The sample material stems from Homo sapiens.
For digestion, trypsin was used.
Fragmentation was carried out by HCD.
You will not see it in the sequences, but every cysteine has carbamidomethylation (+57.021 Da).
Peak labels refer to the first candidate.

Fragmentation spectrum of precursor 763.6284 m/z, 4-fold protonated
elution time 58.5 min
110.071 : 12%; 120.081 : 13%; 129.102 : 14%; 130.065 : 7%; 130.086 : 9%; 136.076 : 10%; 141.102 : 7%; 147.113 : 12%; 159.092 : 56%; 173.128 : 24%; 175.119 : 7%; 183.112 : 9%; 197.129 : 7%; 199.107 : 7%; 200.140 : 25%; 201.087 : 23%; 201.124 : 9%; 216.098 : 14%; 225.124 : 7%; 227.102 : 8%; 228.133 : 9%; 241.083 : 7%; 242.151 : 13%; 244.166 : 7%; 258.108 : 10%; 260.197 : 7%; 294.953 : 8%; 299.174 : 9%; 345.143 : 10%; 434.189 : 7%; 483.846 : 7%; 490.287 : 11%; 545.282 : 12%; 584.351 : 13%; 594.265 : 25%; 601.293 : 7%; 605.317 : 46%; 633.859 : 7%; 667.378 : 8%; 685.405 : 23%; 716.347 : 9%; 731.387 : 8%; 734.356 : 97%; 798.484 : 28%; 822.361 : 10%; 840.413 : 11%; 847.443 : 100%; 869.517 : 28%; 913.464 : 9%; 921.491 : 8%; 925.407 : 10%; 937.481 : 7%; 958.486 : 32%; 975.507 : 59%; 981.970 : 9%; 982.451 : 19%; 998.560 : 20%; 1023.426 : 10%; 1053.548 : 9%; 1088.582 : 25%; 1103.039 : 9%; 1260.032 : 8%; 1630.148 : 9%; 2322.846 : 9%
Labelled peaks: 147.113 = y1+ +K; 260.197 = y2+ +L; 490.287 = y4+ +ET; 605.317 = y5+ +D; 734.356 = y6+ +E; 847.443 = y7+ +L; 975.507 = y8+ +Q; 1088.582 = y9+ +L; 594.265 = b5+; 822.361 = b7+ +PM; 1023.426 = b10+ +SGG; 982.451 = b18++; 1103.039 = b20++ +LQ; 129.102 = y1-H2O+; 130.086 = y1-NH3+; 716.347 = y6-H2O+; 958.486 = y8-NH3+; 913.464 = y16-NH3++; 200.140 = internal NL-CO; 228.133 = internal NL; 242.151 = internal LQ; 110.071 = imm(H); 159.092 = imm(W)
ID: NNLHDPMSGGWGEGK[Acetyl]DLLLQLEDETLK, 75%; else [Acetyl]-NNLHDPMSGGWGEGKDLLLQLEDETLK, 15%